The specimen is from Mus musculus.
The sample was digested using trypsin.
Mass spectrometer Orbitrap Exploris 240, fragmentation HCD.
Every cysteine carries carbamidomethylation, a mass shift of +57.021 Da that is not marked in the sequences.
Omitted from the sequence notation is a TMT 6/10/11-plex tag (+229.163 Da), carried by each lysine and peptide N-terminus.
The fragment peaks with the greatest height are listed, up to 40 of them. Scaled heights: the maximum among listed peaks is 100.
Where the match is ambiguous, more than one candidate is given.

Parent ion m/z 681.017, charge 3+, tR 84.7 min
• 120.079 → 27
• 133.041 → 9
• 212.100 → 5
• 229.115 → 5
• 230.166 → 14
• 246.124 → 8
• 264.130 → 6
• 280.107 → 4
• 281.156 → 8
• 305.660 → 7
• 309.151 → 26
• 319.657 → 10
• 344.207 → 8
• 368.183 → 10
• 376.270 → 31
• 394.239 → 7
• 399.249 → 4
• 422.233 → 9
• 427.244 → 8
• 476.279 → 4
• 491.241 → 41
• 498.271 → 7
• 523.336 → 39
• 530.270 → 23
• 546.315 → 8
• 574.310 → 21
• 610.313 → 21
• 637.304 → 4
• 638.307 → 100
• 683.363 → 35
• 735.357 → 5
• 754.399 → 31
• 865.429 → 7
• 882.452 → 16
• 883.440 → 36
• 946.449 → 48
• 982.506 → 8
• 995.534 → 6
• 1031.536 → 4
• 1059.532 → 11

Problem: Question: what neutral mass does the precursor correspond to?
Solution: The expression (m/z − 1.00728) × 3 evaluates to 2040.029 Da.

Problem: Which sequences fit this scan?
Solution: NM(ox)FPPNLVEACFK
Probability correct: 0.99
Could also be: none

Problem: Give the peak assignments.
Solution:
- 376.270: y(1)
- 523.336: y(2)
- 683.363: y(3)
- 754.399: y(4)
- 883.440: y(5)
- 982.506: y(6)
- 344.207: b(1)
- 491.241: b(2)
- 638.307: b(3)
- 735.357: b(4)
- 946.449: b(6)
- 1059.532: b(7)
- 865.429: y(5)-H2O
- 427.244: b(2)-CH4SO
- 574.310: b(3)-CH4SO
- 882.452: b(6)-CH4SO
- 995.534: b(7)-CH4SO
- 610.313: a(3)
- 1031.536: a(7)
- 212.100: internal-PN
- 229.115: internal-VE
- 309.151: internal-PPN
- 422.233: internal-PPNL
- 120.079: imm. F
- 133.041: imm. C(cam)
- 230.166: cleaved tag

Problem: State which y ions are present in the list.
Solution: y1, y2, y3, y4, y5 and y6.

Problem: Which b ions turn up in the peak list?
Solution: b1, b2, b3, b4, b6 and b7.

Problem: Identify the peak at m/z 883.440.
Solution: That's y(5) at m/z 883.440, in other words the last 5 residues (EACFK), charge 1+.